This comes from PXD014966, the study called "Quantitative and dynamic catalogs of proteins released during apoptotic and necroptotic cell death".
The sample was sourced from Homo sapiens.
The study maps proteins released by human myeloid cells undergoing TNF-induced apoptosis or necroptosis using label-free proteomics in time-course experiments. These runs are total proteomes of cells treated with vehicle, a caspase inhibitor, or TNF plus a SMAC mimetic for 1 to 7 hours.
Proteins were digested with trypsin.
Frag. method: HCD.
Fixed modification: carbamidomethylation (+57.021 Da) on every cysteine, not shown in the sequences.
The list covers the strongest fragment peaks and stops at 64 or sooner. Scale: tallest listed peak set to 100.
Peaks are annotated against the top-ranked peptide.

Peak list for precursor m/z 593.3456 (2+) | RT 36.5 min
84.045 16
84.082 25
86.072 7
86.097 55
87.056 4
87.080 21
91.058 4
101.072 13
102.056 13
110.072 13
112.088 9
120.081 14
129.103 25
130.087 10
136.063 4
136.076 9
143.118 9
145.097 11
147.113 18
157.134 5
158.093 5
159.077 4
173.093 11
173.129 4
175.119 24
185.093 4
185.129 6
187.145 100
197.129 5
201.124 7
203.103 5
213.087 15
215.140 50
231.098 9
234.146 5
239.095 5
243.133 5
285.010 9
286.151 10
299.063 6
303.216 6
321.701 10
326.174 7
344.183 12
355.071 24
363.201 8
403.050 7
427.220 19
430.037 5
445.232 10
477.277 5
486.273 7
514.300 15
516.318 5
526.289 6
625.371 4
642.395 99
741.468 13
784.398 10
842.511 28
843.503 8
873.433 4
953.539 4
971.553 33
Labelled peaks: 84.045 Imm-E-H2O, 84.082 Imm-K-NH3, 86.097 Imm-L/I, 102.056 Imm-E, 112.088 Imm-R-NH3, 129.103 y1-H2O, 130.087 y1-NH3, 147.113 y1, 173.129 int(TV-CO), 187.145 a2, 197.129 b2-H2O, 201.124 int(TV), 203.103 int(ET-CO), 213.087 int(ET-H2O), 215.140 b2, 231.098 int(ET), 243.133 int(LE), 286.151 int(ER), 303.216 y2, 321.701 y5²⁺, 326.174 b3-H2O, 344.183 b3, 427.220 b4-H2O, 445.232 b4, 477.277 y8-H2O²⁺, 526.289 b5-H2O, 625.371 y5-NH3, 642.395 y5, 741.468 y6, 842.511 y7, 953.539 y8-H2O, 971.553 y8
Suggested sequence: TLETVPLERK 99%
Mods: none; Elemental formula: C52H92N14O17; Precursor mass error: +0.1 ppm; Matched intensity: 69%; Cleavages seen: 6 of 9; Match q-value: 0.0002; Source protein: Heterogeneous nuclear ribonucleoproteins A2/B1 (HNRNPA2B1, P22626); Organism: Homo sapiens; Observed mass: 1184.677 Da